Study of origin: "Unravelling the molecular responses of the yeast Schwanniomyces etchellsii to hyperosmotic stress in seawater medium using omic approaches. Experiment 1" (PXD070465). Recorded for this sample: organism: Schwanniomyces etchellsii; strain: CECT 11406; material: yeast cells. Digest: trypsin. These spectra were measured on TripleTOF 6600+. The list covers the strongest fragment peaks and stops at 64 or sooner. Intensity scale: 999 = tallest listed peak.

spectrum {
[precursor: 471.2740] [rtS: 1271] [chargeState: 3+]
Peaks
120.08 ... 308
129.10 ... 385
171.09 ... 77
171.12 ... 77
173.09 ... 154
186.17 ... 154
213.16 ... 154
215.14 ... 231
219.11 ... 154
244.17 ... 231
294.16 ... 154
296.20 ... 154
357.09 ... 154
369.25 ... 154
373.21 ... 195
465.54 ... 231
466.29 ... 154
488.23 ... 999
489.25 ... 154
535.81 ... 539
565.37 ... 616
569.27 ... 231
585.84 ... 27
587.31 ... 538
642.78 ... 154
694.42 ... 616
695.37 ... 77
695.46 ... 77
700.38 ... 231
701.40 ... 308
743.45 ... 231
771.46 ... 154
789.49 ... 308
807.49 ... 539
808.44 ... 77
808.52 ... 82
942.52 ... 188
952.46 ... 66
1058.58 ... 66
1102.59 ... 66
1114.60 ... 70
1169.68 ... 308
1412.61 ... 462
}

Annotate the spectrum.
* 244.17 = y2 +PK
* 373.21 = y3 +E
* 587.31 = y5 +VD
* 294.16 = y5++
* 700.38 = y6 +L
* 942.52 = y8 +IE
* 535.81 = y9++ +K
* 1169.68 = y10 +V
* 129.10 = y1-H2O
* 565.37 = b5-H2O
* 694.42 = b6-H2O
* 807.49 = b7-H2O
* 215.14 = a2
* 213.16 = internal LV

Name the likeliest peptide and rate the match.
{"ELVKIELVDEPK": "99%"}